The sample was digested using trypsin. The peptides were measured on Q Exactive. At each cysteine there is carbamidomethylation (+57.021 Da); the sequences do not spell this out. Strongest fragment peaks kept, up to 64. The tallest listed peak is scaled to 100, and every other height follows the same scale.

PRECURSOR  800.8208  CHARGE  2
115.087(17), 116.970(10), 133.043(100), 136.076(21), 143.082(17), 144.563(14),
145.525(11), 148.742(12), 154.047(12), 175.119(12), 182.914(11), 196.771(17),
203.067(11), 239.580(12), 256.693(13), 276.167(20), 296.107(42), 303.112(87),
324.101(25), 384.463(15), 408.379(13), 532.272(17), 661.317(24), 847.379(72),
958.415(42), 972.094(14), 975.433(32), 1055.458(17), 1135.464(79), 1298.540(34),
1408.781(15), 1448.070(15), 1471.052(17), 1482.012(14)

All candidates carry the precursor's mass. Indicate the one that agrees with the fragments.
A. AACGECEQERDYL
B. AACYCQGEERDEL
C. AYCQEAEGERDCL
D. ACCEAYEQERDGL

B fits best. Compare the matched b and y ions: 3 for A, 8 for B, 0 for C and 0 for D.

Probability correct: 99%
Identified fragments: 115.087: a2, 133.043: imm C(cam), 136.076: imm Y, 143.082: b2, 296.107: internal CY-CO, 303.112: b3, 324.101: internal CY, 532.272: y4, 661.317: y5, 847.379: y7, 958.415: y8-NH3, 975.433: y8, 1135.464: y9, 1298.540: y10